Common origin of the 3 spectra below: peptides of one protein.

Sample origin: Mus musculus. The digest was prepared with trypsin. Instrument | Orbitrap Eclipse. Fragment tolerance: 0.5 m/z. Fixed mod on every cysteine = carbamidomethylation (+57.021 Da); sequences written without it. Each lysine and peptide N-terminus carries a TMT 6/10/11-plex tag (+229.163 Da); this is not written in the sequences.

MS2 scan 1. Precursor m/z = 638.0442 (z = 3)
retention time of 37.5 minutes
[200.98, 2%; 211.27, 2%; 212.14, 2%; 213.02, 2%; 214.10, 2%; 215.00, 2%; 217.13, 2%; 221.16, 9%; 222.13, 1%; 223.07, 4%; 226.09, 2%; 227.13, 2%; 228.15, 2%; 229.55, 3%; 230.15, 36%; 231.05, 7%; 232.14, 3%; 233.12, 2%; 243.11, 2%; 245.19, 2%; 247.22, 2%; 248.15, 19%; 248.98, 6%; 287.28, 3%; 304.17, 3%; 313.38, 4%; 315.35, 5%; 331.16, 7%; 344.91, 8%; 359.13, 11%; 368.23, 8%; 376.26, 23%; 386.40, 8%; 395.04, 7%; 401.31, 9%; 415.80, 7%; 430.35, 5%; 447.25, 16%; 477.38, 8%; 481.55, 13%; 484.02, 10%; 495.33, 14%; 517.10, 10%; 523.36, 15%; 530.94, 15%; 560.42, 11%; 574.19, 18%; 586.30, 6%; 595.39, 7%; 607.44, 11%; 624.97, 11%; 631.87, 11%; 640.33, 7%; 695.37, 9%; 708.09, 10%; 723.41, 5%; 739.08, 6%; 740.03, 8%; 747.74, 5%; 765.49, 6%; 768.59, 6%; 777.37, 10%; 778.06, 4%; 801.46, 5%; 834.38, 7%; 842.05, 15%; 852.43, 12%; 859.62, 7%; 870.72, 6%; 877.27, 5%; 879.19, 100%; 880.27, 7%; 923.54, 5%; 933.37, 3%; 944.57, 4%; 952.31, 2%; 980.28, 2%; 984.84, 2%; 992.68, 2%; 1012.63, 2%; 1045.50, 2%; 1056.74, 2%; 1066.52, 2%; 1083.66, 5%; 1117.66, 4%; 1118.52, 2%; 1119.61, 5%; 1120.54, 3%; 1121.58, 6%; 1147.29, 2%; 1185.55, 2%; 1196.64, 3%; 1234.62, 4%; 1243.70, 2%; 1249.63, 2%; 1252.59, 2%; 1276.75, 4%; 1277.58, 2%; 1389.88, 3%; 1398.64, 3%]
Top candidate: EKLCASELFK (very high)
Annotated peaks: 376.26 y1, 574.19 b6²⁺, 530.94 b5²⁺, 523.36 y2, 495.33 b4²⁺, 852.43 y5, 777.37 y9²⁺, 695.37 b8²⁺, 331.16 a1, 765.49 y4, 1083.66 y7, 801.46 a3, 923.54 y6, 1276.75 b7, 1196.64 y8, 1389.88 b8, 1277.58 b7 13C

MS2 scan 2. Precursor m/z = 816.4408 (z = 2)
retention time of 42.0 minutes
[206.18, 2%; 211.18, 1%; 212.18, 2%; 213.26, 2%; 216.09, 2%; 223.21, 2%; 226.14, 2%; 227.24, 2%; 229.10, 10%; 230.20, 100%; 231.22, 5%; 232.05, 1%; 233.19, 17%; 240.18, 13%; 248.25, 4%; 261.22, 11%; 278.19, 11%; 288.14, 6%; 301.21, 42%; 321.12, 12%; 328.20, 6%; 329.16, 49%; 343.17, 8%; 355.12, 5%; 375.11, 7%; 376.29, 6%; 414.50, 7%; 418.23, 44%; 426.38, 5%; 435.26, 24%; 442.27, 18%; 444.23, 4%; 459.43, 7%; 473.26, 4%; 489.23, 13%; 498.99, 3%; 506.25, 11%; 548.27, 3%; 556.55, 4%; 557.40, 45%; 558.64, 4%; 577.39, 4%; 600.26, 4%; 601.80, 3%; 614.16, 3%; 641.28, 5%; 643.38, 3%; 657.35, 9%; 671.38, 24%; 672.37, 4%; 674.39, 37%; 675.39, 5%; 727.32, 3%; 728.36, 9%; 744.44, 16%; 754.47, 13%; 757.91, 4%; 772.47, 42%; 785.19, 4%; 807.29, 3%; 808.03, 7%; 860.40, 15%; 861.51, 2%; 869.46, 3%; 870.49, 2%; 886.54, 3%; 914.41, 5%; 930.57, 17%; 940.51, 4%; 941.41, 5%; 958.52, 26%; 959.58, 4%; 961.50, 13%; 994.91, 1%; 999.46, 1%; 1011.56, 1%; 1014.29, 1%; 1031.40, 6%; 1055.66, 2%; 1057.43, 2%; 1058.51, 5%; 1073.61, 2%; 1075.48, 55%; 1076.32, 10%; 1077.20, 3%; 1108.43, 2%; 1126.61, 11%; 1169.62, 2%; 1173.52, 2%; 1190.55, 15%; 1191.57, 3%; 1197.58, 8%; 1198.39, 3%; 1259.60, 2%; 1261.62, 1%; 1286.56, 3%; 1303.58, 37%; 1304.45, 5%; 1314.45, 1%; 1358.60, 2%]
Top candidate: VLDNTWPAAPYR (very high)
Annotated peaks: 1075.48 y9, 329.16 b1, 557.40 b3, 418.23 y3-NH3, 301.21 a1, 772.47 b5, 1303.58 y11, 674.39 y6, 958.52 b6, 671.38 b4, 435.26 y3, 442.27 b2, 930.57 a6, 744.44 a5, 1190.55 y10, 860.40 y7, 754.47 b5-H2O, 489.23 y4-NH3, 961.50 y8, 321.12 y2-NH3, 1126.61 b8, 506.25 y4, 1076.32 y9 13C, 657.35 y6-NH3, 1197.58 b9, 1304.45 y11 13C, 1058.51 y9-NH3, 941.41 b6-NH3, 675.39 y6 13C, 959.58 b6 13C, 577.39 y5, 672.37 b4 13C, 940.51 b6-H2O, 643.38 a4, 1191.57 y10 13C, 1198.39 b9 13C, 1286.56 y11-NH3, 1173.52 y10-NH3, 1055.66 b7, 861.51 y7 13C, 1057.43 y9-H2O, 1169.62 a9

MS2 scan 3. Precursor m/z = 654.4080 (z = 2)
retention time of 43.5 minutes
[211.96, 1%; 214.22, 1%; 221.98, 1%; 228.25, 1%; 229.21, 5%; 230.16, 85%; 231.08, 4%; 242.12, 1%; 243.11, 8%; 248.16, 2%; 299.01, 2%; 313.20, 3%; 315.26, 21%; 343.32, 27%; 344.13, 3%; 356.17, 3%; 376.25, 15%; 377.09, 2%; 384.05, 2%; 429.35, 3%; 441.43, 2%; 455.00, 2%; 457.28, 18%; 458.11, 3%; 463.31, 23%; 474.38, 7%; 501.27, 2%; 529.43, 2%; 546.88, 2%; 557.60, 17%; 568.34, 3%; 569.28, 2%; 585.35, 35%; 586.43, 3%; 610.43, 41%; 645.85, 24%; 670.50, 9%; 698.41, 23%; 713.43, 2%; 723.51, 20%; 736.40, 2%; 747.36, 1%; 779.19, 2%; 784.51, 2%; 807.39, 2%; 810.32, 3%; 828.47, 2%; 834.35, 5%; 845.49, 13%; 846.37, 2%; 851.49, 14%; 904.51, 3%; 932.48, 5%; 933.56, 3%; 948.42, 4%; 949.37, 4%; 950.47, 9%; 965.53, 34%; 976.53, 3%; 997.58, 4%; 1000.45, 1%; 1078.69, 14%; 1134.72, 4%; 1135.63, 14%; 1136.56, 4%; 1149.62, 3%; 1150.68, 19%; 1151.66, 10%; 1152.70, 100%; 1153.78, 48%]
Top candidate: LNQLFSK (very high)
Annotated peaks: 610.43 y3, 585.35 b3, 965.53 y6, 343.32 b1, 698.41 b4, 463.31 y2, 315.26 a1, 723.51 y4, 457.28 b2, 376.25 y1, 851.49 y5, 845.49 b5, 670.50 a4, 932.48 b6, 948.42 y6-NH3, 933.56 b6 13C, 904.51 a6, 429.35 a2, 568.34 b3-NH3, 458.11 b2 13C, 586.43 b3 13C, 377.09 y1 13C, 846.37 b5 13C, 828.47 b5-NH3

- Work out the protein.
  Unconventional myosin-Ia (Myo1a, O88329).

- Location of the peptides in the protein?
  LNQLFSK (472-478), VLDNTWPAAPYR (800-811), EKLCASELFK (846-855).

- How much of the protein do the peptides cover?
  Sequence coverage is 3% (29 of 1043 residues).